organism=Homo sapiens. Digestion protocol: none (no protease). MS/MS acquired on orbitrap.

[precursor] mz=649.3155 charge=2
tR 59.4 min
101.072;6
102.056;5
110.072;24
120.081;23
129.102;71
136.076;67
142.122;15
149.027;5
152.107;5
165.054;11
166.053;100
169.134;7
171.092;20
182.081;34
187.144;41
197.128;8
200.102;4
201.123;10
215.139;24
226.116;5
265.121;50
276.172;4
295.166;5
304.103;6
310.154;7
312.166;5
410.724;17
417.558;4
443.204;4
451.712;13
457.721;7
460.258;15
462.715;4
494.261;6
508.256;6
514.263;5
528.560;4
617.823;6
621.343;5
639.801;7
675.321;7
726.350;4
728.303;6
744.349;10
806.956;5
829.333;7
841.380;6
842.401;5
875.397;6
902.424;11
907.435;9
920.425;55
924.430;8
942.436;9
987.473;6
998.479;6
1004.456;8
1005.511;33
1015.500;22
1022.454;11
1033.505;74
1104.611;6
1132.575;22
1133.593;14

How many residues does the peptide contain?
11 residues in total.

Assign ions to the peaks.
y(1)+ +M[+15.9949] (166.053); y(2)+ +V (265.121); y(8)+ (875.397); y(9)+ +F (1022.454); b(2)+ +KF (276.172); b(5)+ +FDH (675.321); b(8)+ +SGT (920.425); b(9)+ +L (1033.505); b(10)+ +V (1132.575); y(1)-CH4SO+ (102.056); y(2)-CH4SO+ (201.123); y(9)-H2O+ (1004.456); b(6)-H2O+ (744.349); b(8)-H2O+ (902.424); b(8)-H2O++ (451.712); b(9)-H2O+ (1015.500); b(9)-H2O++ (508.256); a(9)+ (1005.511); int TL-CO (187.144); int TL-H2O (197.128); int TL (215.139); imm(H) (110.072); imm(F) (120.081)

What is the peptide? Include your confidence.
KFFDHSGTLVM[+15.9949]
Conf.: almost certain

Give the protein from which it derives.
Signal peptidase complex subunit 2 (SPCS2, Q15005), residues 195 to 205.